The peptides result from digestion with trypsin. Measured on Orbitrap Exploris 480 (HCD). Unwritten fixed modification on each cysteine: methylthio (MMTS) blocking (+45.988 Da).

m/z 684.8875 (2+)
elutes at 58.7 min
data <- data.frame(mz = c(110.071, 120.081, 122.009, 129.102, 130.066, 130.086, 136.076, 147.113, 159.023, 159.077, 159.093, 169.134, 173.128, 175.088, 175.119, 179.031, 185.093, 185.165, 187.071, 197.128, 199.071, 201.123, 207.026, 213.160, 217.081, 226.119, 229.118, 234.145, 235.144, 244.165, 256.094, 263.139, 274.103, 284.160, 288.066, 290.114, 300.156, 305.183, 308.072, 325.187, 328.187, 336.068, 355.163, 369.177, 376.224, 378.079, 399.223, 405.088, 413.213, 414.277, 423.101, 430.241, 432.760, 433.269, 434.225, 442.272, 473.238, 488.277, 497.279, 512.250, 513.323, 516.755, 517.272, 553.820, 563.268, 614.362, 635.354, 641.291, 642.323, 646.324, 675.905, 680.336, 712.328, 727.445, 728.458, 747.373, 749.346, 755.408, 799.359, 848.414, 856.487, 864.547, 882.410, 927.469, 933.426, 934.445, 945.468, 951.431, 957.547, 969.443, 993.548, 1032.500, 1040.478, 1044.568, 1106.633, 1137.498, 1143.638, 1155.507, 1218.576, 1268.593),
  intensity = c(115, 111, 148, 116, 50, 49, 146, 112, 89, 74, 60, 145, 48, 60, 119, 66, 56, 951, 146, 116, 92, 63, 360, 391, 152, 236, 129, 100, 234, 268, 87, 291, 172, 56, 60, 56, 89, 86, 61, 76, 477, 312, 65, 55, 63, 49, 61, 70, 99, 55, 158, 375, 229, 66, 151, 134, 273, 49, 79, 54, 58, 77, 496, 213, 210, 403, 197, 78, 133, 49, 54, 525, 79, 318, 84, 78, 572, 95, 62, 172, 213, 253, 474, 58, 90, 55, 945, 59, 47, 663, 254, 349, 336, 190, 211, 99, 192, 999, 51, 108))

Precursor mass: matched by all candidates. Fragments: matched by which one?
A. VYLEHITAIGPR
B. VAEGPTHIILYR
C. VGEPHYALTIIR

A

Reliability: secure, 99%
Peak identities: 110.071 imm. H; 136.076 imm. Y; 175.119 y1+; 235.144 a2+; 263.139 b2+; 376.224 b3+; 432.760 y8++; 442.272 y4+; 488.277 y9-H2O++; 497.279 y9++; 553.820 y10++; 614.362 y6+; 635.354 y11++; 642.323 b5+; 727.445 y7+; 755.408 b6+; 993.548 y9+; 1106.633 y10+
Looks chimeric with: CGESPVWEEASK, 2+, precursor 684.29. Ions: 147.113 y1+; 207.026 b2+; 234.145 y2+; 305.183 y3+; 336.068 b3+; 423.101 b4+; 434.225 y4+; 563.268 y5+; 749.346 y6+; 848.414 y7+; 945.468 y8+; 1032.500 y9+